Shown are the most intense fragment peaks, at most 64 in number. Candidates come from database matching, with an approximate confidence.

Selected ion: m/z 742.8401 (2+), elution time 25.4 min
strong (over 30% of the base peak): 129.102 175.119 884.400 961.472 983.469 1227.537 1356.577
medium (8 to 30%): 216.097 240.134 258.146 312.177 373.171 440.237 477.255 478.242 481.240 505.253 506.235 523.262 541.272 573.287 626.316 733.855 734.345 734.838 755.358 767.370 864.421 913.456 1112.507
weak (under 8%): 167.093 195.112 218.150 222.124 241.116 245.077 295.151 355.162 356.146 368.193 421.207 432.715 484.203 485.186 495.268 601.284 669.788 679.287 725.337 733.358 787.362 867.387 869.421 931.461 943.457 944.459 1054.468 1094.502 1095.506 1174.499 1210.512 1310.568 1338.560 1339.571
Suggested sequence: KEDEVEEWQHR (prob. 99%)
PTMs: none; Formula: C63H93N19O23; Theoretical neutral mass: 1483.6692 Da; Intensity explained: 48%; Cleavages seen: 10 of 10; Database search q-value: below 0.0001; From protein: Ezrin (EZR, P15311); Location: 438-448
Ion assignments: 175.119: y1; 240.134: b2-H2O; 241.116: b2-NH3; 245.077: int. ED; 258.146: b2; 295.151: y2-NH3; 312.177: y2; 355.162: b3-H2O; 356.146: b3-NH3; 373.171: b3; 440.237: y3; 484.203: b4-H2O; 485.186: b4-NH3; 573.287: a5; 601.284: b5; 626.316: y4; 669.788: y10-H2O^2+; 755.358: y5; 884.400: y6; 983.469: y7; 1094.502: y8-H2O; 1095.506: y8-H2O isotope; 1112.507: y8; 1210.512: y9-NH3; 1227.537: y9; 1310.568: b10; 1338.560: y10-H2O; 1339.571: y10-H2O isotope; 1356.577: y10

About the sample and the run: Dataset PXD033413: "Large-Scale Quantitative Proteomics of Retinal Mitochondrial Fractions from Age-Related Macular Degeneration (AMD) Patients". Biological source: Homo sapiens. Recorded for this sample: material: retinal pigment epithelium, organelle-enriched fraction; clinical group: no AMD (Minnesota Grading System stage 1). The protease used was trypsin. Tandem mass spectra were obtained on Orbitrap Fusion Lumos.